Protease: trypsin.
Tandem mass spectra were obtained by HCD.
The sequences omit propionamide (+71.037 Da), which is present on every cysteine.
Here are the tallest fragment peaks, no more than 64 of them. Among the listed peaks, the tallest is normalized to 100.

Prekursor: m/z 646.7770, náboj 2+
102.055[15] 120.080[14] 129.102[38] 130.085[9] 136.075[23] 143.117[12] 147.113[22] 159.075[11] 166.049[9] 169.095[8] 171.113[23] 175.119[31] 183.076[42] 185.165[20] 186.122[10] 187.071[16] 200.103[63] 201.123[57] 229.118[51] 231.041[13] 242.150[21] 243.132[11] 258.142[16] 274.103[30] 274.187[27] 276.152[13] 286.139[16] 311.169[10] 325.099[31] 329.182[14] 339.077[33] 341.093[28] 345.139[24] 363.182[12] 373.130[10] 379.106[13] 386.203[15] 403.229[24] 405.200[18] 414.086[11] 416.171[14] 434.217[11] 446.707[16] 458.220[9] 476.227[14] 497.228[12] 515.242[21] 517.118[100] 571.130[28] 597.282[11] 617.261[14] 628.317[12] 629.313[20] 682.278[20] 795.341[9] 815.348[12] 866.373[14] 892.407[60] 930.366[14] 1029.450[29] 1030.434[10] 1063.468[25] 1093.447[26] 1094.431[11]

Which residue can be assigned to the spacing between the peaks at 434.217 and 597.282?
Subtraction gives 163.065, which matches the residue mass of tyrosine (Y) (163.063).

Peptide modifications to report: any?
Yes. Modification list: oxidation on M6.

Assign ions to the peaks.
147.113 -> y1, 276.152 -> y2, 363.182 -> y3, 434.217 -> y4, 597.282 -> y5, 815.348 -> y7, 1093.447 -> y9, 200.103 -> b2, 930.366 -> b8, 129.102 -> y1-H2O, 130.085 -> y1-NH3, 258.142 -> y2-H2O, 183.076 -> b2-NH3, 102.055 -> immonium E, 136.075 -> immonium Y

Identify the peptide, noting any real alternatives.
AQYDAM[Oxidation]YASEK
Certainty: 0.99